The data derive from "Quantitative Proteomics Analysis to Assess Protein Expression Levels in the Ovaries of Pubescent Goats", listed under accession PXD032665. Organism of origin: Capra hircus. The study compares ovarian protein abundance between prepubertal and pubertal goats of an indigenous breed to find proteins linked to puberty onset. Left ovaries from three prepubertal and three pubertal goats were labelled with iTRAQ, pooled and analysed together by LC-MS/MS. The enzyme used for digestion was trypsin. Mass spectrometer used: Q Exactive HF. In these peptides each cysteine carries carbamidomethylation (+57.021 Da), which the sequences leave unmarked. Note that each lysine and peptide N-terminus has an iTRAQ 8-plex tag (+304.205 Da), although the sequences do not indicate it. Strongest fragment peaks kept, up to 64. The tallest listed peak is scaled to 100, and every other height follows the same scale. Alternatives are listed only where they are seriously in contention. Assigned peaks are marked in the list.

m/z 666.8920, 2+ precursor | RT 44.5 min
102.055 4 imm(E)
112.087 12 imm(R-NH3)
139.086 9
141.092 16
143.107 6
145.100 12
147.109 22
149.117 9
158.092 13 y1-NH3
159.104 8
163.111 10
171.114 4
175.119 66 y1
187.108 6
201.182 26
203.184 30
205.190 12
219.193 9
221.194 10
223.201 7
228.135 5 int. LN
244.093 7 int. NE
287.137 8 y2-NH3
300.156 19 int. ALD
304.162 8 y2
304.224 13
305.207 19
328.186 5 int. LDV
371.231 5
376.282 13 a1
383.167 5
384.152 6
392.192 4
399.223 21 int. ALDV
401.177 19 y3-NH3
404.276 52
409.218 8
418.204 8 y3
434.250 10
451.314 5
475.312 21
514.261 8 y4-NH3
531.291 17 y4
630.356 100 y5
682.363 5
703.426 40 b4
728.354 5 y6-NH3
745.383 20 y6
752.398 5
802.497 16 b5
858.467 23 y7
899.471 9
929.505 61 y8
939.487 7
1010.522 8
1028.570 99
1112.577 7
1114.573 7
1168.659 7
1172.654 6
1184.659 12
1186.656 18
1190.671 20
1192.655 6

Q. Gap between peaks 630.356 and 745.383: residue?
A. Gap of 115.027 observed, consistent with residue mass 115.027 for aspartate (D).

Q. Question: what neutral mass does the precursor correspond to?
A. That works out to 1331.769 Da: (m/z − 1.00728) × 2.

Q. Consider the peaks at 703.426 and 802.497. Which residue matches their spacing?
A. Gap of 99.071 observed, consistent with residue mass 99.068 for valine (V).

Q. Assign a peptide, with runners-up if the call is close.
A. VALDVLNER - 99%

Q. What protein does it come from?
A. PWWP domain-containing protein (A0A8C2R9D2), residues 93 to 101; the same sequence is also encoded elsewhere (other genes: 2).